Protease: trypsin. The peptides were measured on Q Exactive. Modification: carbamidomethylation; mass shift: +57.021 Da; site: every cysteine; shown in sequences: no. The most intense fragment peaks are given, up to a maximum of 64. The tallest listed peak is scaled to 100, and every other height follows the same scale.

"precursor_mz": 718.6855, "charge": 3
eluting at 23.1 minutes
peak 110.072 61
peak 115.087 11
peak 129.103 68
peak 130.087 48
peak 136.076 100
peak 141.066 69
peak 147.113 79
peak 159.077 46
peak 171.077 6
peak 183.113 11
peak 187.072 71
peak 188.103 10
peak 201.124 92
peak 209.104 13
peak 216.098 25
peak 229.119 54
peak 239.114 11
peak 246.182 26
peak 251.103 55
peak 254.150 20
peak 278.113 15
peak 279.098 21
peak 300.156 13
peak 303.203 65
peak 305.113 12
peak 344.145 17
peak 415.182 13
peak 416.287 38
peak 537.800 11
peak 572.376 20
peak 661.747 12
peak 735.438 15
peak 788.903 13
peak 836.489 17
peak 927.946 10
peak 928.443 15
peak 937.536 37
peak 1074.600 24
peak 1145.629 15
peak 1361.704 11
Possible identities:
#1 ADIDYNTSEAHTTYGVLGVK | secure, 99%
PTMs: none
Mass error: +3.2 ppm
Bonds covered: 15 of 19
Precursor neutral mass: 2153.035 Da
Residues the ladder does not order: A1-D2, N6-T7, S8-E9, G15-V16
Interpreted peaks: 136.08 -> imm. Y | 201.12 -> internal-DI-CO | 147.11 -> y1 | 187.07 -> b2 | 129.10 -> y1-H2O | 303.20 -> y3 | 110.07 -> imm. H | 251.10 -> internal-DY-CO | 229.12 -> internal-DI | 130.09 -> y1-NH3 | 159.08 -> a2 | 416.29 -> y4 | 937.54 -> y9 | 246.18 -> y2 | 216.10 -> internal-NT | 1074.60 -> y10 | 279.10 -> internal-DY | 572.38 -> y6 | 836.49 -> y8 | 344.15 -> internal-DID | 928.44 -> y17^2+ M+1 | 735.44 -> y7 | 1145.63 -> y11 | 278.11 -> internal-YN | 788.90 -> y15^2+ | 300.16 -> b3 | 415.18 -> b4 | 209.10 -> internal-AH | 239.11 -> internal-HT | 537.80 -> y10^2+ | 1361.70 -> y13 | 927.95 -> y17^2+ | 188.10 -> internal-NT-CO